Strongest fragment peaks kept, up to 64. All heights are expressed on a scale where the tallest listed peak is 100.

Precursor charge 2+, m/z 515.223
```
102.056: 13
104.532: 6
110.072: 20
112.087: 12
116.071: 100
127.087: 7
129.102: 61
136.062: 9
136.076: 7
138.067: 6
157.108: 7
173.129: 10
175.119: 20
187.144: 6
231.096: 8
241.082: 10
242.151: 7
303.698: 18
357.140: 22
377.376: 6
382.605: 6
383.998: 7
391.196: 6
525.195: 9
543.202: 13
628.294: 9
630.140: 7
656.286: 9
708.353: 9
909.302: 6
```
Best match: unknown
Neutral mass: 1028.431 Da

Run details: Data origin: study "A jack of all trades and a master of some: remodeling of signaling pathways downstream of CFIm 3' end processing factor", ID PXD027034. The sample analysed here came from Homo sapiens. Experimental condition: material: cultured cells (cell line). Measurements were performed with Q Exactive HF as the instrument.